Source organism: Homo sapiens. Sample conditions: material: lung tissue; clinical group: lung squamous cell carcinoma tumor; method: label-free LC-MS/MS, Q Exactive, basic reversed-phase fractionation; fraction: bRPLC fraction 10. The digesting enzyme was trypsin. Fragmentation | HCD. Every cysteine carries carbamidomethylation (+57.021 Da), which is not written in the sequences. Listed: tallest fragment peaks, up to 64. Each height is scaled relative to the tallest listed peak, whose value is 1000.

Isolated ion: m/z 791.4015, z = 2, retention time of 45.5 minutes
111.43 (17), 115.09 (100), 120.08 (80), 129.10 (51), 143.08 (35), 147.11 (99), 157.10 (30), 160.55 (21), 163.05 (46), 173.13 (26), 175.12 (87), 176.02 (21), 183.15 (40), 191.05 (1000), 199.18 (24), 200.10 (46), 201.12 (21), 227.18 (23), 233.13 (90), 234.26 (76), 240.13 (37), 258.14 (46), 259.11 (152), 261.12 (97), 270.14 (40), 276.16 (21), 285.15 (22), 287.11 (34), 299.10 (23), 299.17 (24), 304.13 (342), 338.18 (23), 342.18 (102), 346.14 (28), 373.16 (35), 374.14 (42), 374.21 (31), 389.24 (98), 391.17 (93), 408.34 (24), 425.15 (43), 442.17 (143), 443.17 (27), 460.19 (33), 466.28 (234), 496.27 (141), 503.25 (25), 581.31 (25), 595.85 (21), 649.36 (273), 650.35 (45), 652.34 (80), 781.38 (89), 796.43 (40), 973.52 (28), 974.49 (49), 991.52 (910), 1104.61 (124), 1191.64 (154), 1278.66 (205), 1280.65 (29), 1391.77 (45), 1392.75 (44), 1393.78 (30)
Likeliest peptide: [+43.0058]-M[+15.9949]ISSLPIEADKYR
ID confidence: 99%
Elemental formula: C68H112N18O23S | Theoretical neutral mass: 1580.7868 Da | Cleavages seen: 11 of 12 | Protein: Collagen alpha-6(VI) chain (COL6A6, A6NMZ7) | Position in protein: 53-65 | Species: Homo sapiens | Neutral mass: 1580.788 Da | Order not shown by the fragments: P6-I7
Assignments: y1+ (175.12), y2+ (338.18), y3+ (466.28), y4+ (581.31), y5+ (652.34), y6+ (781.38), y8+ (991.52), y8++ (496.27), y9+ (1104.61), y10+ (1191.64), y11+ (1278.66), y12+ (1391.77), b1+ (191.05), b2+ (304.13), b3+ (391.17), y8-H2O+ (973.52), y8-NH3+ (974.49), b2-CH4SO+ (240.13), b3-H2O+ (373.16), b4-H2O+ (460.19), a1+ (163.05), int(IS-CO) (173.13), int(IS) (201.12)